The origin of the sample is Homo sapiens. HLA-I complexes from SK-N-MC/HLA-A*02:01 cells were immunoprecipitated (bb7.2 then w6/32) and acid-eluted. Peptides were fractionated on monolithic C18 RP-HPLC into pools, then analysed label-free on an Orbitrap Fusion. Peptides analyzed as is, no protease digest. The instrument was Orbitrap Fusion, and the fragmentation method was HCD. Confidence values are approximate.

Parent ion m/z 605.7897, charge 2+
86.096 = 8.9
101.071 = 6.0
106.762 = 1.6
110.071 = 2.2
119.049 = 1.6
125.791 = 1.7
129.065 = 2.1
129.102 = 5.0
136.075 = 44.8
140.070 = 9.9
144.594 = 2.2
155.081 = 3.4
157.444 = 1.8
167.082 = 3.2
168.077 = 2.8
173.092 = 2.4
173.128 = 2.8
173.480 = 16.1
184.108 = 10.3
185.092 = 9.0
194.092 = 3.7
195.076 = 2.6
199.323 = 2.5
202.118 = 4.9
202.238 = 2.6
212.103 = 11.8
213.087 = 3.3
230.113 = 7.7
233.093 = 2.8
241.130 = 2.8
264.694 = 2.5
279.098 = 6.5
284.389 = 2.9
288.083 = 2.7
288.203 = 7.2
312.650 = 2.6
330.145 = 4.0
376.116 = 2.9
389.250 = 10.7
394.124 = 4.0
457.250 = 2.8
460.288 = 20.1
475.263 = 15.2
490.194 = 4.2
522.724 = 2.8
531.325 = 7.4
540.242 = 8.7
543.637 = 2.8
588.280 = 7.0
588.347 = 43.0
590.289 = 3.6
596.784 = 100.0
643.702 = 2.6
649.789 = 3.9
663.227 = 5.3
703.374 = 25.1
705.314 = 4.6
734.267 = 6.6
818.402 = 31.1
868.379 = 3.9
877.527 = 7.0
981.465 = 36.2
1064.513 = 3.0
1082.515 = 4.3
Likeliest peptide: QTYDDGAATRL
ID confidence: 99%
Chemical formula: C50H79N15O20; Calculated monoisotopic mass: 1209.5626 Da; Precursor error: +1.9 ppm; Explained intensity: 72%; Bond coverage: 10 of 10; From protein: Zinc finger CCCH domain-containing protein 14 (ZC3H14, Q6PJT7); Position in protein: 145-155; Taxon: Homo sapiens; Stretches of unproven order: none
Fragment assignments: 86.096 (immonium L/I), 101.071 (a1), 129.065 (int(GA)), 136.075 (immonium Y), 155.081 (int(AT-H2O)), 173.092 (int(AT)), 202.118 (a2), 212.103 (b2-H2O), 213.087 (b2-NH3), 230.113 (b2), 279.098 (int(YD)), 288.083 (int(DDG)), 288.203 (y2), 389.250 (y3), 394.124 (int(YDD)), 460.288 (y4), 490.194 (b4-H2O), 531.325 (y5), 540.242 (b10 2+), 588.347 (y6), 596.784 (prec-H2O 2+), 663.227 (b6-NH3), 703.374 (y7), 734.267 (b7-NH3), 818.402 (y8), 981.465 (y9), 1082.515 (y10)